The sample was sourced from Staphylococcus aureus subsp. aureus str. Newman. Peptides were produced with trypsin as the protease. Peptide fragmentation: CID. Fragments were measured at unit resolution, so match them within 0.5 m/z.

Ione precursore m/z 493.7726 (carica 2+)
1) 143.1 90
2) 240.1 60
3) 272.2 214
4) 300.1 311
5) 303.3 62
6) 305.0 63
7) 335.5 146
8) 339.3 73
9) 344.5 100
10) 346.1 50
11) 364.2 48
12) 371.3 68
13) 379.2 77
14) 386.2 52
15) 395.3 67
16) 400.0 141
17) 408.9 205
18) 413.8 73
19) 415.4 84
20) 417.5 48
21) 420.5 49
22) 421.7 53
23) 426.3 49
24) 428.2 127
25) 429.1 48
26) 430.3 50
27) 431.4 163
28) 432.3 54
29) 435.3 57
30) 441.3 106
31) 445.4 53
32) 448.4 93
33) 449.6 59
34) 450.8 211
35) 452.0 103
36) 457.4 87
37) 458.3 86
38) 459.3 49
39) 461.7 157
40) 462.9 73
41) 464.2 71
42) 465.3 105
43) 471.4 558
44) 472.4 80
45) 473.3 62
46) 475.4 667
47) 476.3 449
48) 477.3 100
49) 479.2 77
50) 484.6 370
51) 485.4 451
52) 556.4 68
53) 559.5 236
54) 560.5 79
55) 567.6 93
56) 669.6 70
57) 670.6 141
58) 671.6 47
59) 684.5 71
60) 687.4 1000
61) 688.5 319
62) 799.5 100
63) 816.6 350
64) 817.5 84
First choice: (cam)-IEQQQKR, 85%
Modifications: carbamidomethylation on the N-terminus
Formula: C40H71N15O14
Monoisotopic mass: 985.5305 Da
Cleavages seen: 5 of 6
Source protein: 5-methyltetrahydropteroyltriglutamate--homocysteine methyltransferase (metE, A6QE38)
Order not shown by the fragments: K6-R7
Assigned peaks:
| m/z | ion |
|---|---|
| 303.3 | y2 |
| 431.4 | y3 |
| 559.5 | y4 |
| 687.4 | y5 |
| 344.5 | y5++ |
| 816.6 | y6 |
| 408.9 | y6++ |
| 300.1 | b2 |
| 428.2 | b3 |
| 556.4 | b4 |
| 684.5 | b5 |
| 799.5 | y6-NH3 |
| 143.1 | a1 |
| 272.2 | a2 |
| 484.6 | prec-H2O++ |
| 429.1 | b3 isotope |
| 432.3 | y3 isotope |
| 560.5 | y4 isotope |
| 688.5 | y5 isotope |
| 817.5 | y6 isotope |